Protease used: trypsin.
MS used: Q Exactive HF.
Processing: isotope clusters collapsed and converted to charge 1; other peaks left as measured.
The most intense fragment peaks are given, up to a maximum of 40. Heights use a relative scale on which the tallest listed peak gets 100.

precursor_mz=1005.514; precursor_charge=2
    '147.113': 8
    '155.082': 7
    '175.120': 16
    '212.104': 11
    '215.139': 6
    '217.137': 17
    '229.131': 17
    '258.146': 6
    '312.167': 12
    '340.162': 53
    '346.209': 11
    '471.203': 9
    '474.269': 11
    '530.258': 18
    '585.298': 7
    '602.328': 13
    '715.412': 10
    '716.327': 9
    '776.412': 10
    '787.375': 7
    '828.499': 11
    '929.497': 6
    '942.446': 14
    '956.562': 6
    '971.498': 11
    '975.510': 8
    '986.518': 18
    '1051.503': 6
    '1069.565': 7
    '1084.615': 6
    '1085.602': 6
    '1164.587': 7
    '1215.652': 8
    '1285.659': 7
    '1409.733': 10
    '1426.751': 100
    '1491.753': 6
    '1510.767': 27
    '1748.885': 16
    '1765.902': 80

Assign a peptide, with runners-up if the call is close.
MIPGGQPNMQQLLQQAQK
Conf.: 0.99
Lower-ranked matches: none in contention

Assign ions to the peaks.
| m/z | ion |
|---|---|
| 147.113 | y1 |
| 155.082 | int(PG) |
| 212.104 | int(PN) |
| 217.137 | a2 |
| 258.146 | y2-17 |
| 340.162 | int(QPN) |
| 346.209 | y3 |
| 471.203 | int(QPNM) |
| 474.269 | y4 |
| 585.298 | y5-17 |
| 602.328 | y5 |
| 715.412 | y6 |
| 828.499 | y7 |
| 956.562 | y8 |
| 1084.615 | y9 |
| 1215.652 | y10 |
| 1409.733 | y12-17 |
| 1426.751 | y12 |
| 1748.885 | y16-17 |
| 1765.902 | y16 |

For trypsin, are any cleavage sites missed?
The peptide contains none.